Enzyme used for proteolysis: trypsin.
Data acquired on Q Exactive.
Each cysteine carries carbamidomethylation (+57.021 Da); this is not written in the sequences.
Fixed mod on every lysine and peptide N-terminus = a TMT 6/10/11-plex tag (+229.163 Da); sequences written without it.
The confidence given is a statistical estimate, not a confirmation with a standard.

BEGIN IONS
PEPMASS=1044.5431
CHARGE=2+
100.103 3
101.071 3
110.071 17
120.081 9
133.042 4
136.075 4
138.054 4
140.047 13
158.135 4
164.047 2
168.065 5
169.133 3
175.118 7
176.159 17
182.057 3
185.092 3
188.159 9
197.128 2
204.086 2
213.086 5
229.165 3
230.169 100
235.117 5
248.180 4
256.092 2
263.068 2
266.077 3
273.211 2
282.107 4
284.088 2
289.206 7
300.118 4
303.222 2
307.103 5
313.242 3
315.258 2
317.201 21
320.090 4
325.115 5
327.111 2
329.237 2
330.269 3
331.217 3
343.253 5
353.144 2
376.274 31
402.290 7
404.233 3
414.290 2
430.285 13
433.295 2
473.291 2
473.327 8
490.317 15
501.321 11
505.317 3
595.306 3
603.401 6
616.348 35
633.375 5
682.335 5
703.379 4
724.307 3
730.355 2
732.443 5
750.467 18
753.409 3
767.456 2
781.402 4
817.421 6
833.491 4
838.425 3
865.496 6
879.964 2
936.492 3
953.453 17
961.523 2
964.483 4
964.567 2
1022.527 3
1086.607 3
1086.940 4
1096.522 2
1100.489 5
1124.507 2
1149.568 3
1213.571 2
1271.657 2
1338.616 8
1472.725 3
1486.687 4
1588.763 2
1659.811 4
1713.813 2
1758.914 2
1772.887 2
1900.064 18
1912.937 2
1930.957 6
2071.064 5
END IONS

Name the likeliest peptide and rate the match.
* SIADSNFCVDFLNK | 99%

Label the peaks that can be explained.
y1 = 376.274; y2 = 490.317; y3 = 603.401; y4 = 750.467; y5 = 865.496; y6 = 964.567; y8 = 1271.657; y10 = 1472.725; b1 = 317.201; b2 = 430.285; b3 = 501.321; b4 = 616.348; b5 = 703.379; b6 = 817.421; b7 = 964.483; b10 = 1338.616; y2-NH3 = 473.291; a1 = 289.206; a2 = 402.290; a3 = 473.327; a7 = 936.492; Imm-F = 120.081; Imm-C(cam) = 133.042; cleaved tag = 230.169

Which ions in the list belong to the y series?
y1, y2, y3, y4, y5, y6, y8 and y10.

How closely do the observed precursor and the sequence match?
Calc. m/z 1044.5454, error -2.2 ppm.